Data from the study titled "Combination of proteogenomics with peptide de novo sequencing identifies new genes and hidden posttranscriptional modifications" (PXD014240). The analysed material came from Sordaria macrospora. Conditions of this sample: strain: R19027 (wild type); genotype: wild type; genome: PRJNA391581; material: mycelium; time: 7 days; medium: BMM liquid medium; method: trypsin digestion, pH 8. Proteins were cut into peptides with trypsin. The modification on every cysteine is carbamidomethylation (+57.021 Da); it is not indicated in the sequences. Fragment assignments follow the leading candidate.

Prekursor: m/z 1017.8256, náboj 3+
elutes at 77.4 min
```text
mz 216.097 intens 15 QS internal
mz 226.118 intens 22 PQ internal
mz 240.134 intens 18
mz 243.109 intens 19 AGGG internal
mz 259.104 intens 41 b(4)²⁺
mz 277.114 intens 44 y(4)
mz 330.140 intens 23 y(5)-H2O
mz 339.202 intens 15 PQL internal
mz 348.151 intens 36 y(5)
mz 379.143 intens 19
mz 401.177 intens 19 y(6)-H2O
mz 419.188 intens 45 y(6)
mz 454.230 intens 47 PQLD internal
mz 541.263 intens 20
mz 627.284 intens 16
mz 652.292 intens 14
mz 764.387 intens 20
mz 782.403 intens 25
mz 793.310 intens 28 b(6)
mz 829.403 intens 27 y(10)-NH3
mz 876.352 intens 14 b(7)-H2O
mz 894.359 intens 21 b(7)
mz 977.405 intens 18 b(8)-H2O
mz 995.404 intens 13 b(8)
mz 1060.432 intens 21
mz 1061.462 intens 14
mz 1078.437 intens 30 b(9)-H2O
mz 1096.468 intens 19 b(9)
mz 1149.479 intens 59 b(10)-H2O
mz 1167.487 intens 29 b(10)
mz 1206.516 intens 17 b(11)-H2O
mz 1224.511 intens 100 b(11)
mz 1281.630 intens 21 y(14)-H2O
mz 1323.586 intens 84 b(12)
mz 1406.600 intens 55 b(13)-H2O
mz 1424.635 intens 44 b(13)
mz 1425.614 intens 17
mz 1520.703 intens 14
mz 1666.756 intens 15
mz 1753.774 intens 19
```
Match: YDHTFETTTAGVTIQSPQLDINTVAAGGGS (very likely)
Modifications: none | Molecular formula: C131H203N35O49 | Theoretical neutral mass: 3050.4469 Da | Mass error: +2.6 ppm | Backbone bonds with an ion: 12 of 29 | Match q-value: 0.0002 | Protein match: 5-oxoprolinase (SMACR_03136, A0A8S8ZXX1) | Protein's organism: Sordaria macrospora | Neutral mass: 3050.455 Da